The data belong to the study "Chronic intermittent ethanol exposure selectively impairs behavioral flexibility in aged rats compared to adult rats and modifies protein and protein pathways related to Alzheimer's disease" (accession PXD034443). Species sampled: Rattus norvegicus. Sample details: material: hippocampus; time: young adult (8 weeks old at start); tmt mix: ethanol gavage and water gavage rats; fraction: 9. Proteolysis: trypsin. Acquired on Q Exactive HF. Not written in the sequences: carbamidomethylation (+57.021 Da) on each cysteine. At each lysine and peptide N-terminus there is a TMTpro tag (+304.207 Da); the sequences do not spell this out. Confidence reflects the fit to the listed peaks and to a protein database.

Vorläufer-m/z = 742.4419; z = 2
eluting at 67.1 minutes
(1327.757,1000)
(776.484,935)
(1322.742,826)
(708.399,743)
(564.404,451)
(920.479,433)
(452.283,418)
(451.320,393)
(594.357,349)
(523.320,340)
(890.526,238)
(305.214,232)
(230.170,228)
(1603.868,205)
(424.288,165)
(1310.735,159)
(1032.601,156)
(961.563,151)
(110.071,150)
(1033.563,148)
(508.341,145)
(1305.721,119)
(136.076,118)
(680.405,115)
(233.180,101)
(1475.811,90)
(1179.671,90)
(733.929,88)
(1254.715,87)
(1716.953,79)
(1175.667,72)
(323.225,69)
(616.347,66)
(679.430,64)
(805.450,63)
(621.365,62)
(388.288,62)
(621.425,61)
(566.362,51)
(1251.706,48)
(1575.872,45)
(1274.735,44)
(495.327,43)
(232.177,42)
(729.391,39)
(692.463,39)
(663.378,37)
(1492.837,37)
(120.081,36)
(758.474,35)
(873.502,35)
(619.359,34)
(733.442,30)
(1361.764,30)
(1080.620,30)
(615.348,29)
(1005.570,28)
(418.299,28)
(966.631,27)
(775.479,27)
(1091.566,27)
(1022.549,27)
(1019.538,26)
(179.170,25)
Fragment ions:
- y1, 451.320
- y2, 564.404
- y3, 679.430
- y4, 776.484
- y5, 890.526
- y6, 961.563
- y7, 1032.601
- b1, 452.283
- b2, 523.320
- b3, 594.357
- b4, 708.399
- b5, 805.450
- b6, 920.479
- b7, 1033.563
- y4-H2O, 758.474
- y5-NH3, 873.502
- a1, 424.288
- a2, 495.327
- a3, 566.362
- a4, 680.405
- a7, 1005.570
- precursor-H2O(2+), 733.442
- precursor-NH3(2+), 733.929
- imm F, 120.081
- cleaved tag, 305.214
Peptide matches:
1. FAANPDLK | very strong
Modifications: only the fixed ones
Molecular formula: C56[13C]14H112N12[15N]4O18
Calculated monoisotopic mass: 1482.8692 Da
Matched intensity: 56%
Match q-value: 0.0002
From protein: ADP-dependent glucokinase (Adpgk, G3V784)
Residues: 167-174
Protein's organism: Rattus norvegicus
Residues whose order the peaks leave open: none